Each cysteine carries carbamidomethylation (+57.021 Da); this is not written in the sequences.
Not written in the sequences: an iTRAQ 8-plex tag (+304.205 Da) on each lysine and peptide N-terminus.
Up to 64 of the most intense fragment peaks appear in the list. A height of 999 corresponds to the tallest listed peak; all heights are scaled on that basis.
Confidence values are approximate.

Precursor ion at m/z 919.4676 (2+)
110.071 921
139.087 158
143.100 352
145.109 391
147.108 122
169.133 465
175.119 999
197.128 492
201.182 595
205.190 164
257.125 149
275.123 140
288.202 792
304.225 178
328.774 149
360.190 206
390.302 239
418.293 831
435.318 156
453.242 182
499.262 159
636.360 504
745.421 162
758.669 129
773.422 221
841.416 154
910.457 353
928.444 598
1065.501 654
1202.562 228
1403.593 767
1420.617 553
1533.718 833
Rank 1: IW(diox)HHSFYNELR (probable, 90%)
Modifications: dioxidation on W2
Formula: C78[13C]7H120N23[15N]O22
Bond coverage: 7 of 10
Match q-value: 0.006
Precursor neutral mass: 1836.921 Da
Peak labels: [(110.071, "immonium H"), (175.119, "y1"), (275.123, "internal-HH"), (288.202, "y2"), (390.302, "a1"), (418.293, "b1"), (499.262, "b5^2"), (636.360, "b2"), (745.421, "a3"), (773.422, "b3"), (841.416, "y6"), (910.457, "prec-18^2"), (928.444, "y7"), (1065.501, "y8"), (1202.562, "y9"), (1403.593, "y10-17"), (1420.617, "y10"), (1533.718, "b9-17")]

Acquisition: Proteins were digested with trypsin. MS instrument: Q Exactive.